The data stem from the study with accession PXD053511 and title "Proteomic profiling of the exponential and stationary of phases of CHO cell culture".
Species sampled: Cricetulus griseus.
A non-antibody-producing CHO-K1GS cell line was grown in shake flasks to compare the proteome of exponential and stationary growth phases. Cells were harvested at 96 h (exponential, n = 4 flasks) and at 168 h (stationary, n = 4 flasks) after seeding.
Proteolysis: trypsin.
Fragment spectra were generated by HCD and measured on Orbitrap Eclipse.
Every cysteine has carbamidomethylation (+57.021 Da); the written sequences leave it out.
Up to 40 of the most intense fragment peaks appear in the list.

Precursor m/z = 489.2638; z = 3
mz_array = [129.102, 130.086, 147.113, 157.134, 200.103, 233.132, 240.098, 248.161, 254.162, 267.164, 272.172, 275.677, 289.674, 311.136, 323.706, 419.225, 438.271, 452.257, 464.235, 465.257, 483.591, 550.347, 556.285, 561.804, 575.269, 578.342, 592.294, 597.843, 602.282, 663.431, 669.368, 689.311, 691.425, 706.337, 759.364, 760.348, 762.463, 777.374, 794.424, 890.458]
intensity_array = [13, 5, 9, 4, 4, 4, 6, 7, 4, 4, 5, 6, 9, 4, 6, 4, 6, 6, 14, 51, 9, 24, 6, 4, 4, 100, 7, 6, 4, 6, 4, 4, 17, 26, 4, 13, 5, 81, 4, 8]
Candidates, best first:
* QQAQVEIIHSGQK [90%]
Modified residues: none; Elemental formula: C62H104N20O21; Monoisotopic mass: 1464.7685 Da; Error: +0.7 ppm; Matched intensity: 12%; Bond coverage: 4 of 12; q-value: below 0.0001; Neutral mass: 1464.770 Da
Fragment ions:
- y1+, 147.113
- y4+, 419.225
- y5+, 556.285
- y6+, 669.368
- y1-H2O+, 129.102
- y1-NH3+, 130.086
- b2-NH3+, 240.098
- b3-NH3+, 311.136
- prec-NH3+++, 483.591
Probably mixed in: RPPNLIANQSETK [z=3] - y2+ 248.161, b2+ 254.162, y4+ 464.235, b4+ 465.257, b5+ 578.342, y5+ 592.294, b6+ 691.425, y6+ 706.337, b7+ 762.463, y7+ 777.374, y8+ 890.458